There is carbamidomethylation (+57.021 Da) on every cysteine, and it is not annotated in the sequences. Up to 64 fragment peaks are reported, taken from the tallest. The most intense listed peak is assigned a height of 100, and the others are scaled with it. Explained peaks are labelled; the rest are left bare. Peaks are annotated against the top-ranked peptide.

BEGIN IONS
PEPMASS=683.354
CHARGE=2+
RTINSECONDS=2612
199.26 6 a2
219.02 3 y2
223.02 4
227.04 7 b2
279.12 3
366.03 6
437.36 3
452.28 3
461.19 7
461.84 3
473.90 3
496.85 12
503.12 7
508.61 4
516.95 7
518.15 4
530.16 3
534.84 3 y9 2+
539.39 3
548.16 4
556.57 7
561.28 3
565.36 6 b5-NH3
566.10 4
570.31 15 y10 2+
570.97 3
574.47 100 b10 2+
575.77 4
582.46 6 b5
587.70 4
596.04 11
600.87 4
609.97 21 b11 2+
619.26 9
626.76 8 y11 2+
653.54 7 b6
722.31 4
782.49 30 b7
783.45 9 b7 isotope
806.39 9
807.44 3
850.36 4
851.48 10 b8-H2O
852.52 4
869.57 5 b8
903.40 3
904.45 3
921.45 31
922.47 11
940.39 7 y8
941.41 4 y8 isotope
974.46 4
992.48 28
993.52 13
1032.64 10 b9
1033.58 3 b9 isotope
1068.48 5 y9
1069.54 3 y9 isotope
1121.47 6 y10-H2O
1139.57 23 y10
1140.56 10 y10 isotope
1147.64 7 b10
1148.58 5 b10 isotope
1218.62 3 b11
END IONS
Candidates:
1) LIAKRAESYDAE, probability 99%
Calculated mass: 1364.6936 Da
Share of listed intensity explained: 57%
Bonds covered: 11 of 11
Protein match: Large ribosomal subunit protein uL30C (rpl701, O60143)
Position in protein: 51-62
Protein's organism: Schizosaccharomyces pombe
Neutral mass: 1364.693 Da

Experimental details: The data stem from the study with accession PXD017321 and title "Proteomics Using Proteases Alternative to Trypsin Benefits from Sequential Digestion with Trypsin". Source species: Schizosaccharomyces pombe OY26. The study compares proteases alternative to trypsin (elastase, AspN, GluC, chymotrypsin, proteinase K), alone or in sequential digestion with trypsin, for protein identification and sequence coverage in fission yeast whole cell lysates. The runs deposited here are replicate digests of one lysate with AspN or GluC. Experimental condition: strain: oy26; material: whole cell lysate; extract: in-gel digest with GluC. enzyme=Glu-C. MS/MS on LTQ Orbitrap Elite, fragmentation by CID. Fragments were measured at unit resolution, so match them within 0.5 m/z.